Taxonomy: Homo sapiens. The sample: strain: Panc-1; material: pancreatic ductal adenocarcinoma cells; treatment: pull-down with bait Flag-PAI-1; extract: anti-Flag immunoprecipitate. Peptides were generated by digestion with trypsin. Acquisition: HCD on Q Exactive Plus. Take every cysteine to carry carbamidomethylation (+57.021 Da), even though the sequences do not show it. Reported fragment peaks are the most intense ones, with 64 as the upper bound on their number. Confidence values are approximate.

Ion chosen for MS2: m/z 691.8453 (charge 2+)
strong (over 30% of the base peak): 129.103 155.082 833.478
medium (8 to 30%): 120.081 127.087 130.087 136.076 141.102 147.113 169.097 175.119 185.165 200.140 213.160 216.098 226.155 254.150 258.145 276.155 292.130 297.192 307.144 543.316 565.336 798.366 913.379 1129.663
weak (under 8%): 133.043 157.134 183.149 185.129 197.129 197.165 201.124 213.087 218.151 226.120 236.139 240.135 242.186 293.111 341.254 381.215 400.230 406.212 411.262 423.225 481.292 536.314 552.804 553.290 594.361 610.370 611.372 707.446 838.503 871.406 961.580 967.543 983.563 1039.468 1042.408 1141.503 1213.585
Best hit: KLVEN[Deamidated]GGMFVCK
Confidence: high
Alternatives: nothing close
Molecular formula: C60H99N15O18S2
Calculated mass: 1381.6734 Da
Bonds covered: 6 of 11
Protein: Transcription elongation factor SPT5 (SUPT5H, O00267)
Position in protein: 628-639
Organism: Homo sapiens
Matched peaks:
120.081: imm F
129.103: y1-H2O
130.087: y1-NH3
133.043: imm C(cam)
147.113: y1
242.186: b2
307.144: y2
341.254: b3
406.212: y3
798.366: y7
1141.503: y10